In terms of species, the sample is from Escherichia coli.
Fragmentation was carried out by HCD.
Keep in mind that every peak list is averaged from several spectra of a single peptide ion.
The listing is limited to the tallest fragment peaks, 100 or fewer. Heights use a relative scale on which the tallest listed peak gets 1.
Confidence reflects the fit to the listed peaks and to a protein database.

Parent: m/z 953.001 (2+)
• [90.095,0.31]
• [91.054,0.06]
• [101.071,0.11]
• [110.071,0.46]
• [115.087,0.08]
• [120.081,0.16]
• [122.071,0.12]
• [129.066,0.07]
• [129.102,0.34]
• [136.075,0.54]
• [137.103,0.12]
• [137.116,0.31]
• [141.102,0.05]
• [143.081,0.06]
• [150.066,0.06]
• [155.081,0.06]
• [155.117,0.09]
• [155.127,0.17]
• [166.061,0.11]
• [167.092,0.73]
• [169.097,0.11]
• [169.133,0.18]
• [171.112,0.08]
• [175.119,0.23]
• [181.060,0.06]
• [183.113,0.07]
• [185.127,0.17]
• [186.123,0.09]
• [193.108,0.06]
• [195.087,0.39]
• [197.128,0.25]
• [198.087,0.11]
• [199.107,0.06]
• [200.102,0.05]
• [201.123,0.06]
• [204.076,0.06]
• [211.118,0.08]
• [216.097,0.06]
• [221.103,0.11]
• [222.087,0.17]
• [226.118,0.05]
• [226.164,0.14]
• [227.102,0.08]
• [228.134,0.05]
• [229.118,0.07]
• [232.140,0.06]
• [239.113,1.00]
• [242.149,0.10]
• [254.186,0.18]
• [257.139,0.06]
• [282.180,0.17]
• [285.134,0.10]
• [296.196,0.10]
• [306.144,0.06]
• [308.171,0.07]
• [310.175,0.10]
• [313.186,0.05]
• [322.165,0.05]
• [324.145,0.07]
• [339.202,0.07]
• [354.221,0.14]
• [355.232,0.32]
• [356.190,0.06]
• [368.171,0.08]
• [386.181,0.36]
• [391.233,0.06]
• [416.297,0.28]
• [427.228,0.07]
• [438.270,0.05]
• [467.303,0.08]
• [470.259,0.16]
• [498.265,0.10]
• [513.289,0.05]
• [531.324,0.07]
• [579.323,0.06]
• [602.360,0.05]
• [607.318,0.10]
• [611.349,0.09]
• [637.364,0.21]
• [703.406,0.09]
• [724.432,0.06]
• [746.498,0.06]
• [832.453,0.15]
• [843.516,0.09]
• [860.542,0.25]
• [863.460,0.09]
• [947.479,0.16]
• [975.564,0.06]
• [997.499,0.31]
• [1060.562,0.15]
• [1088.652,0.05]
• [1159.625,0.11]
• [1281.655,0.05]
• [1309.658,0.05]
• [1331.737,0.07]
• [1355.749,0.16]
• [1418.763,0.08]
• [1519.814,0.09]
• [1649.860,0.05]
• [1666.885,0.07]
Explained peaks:
  356.190 y3
  427.228 y4
  498.265 y5
  611.349 y6
  724.432 y7
  860.542 y8
  975.564 y9
  1088.652 y10
  1331.737 y13
  1418.763 y14
  1519.814 y15
  1666.885 y16
  239.113 b2
  386.181 b3
  843.516 y8-NH3
  1649.860 y16-NH3
  221.103 b2-H2O
  368.171 b3-H2O
  211.118 a2
  200.102 internal AAG
  313.186 internal LAAG
  110.071 immonium H
  120.081 immonium F
Best match: THFTSGGELDK[+8.0142]LLAAGR[+10.0083]N (0.99)
Chemical formula: C69[13C]12H131N19[15N]6O27 | Calculated monoisotopic mass: 1903.9871 Da | From protein: Thiosulfate-binding protein (cysP, P16700) | Protein positions: 321-338 | Stretches of unproven order: T1-H2, G6-E8, G16-N18